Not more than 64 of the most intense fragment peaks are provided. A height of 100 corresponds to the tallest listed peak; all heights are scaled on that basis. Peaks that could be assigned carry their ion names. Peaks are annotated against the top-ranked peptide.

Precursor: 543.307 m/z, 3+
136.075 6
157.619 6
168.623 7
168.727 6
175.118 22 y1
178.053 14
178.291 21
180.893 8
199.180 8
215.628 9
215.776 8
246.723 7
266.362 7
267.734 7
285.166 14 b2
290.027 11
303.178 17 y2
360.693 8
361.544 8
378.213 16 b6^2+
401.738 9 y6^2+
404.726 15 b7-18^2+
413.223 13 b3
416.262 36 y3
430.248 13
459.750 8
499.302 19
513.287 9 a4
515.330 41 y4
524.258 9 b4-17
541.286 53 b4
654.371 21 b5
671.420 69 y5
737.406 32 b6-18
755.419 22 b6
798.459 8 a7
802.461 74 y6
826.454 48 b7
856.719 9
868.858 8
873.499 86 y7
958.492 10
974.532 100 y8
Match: RQQQLTAMK[Formyl]VIQR
Posterior probability: 0.45
Competing matches: RQQQLTAMK[Formyl]VLQR, probability 0.45
Measured neutral mass: 1626.899 Da

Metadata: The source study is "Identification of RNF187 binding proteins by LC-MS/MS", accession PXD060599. Sample organism: Homo sapiens. Anti-Flag immunoprecipitation from transfected SSC lysates; SDS-PAGE, in-gel DTT/IAA reduction-alkylation, trypsin digestion, StageTip desalting; nano-LC (Easy-nLC 1200, C18 75 µm x 160 mm) on Orbitrap Fusion Lumos, DDA, HCD, label-free. Sample conditions: strain: human spermatogonial stem cell line; material: cell lysate immunoprecipitate; treatment: GFP control (anti-Flag IP); genotype: GFP control plasmid; medium: DMEM/F-12 with 10% FBS; extract: anti-Flag immunoprecipitation, in-gel tryptic digest. Protease for the digest: trypsin. Spectra from Orbitrap Fusion Lumos. Note that fragments of known charge are reported as if singly charged.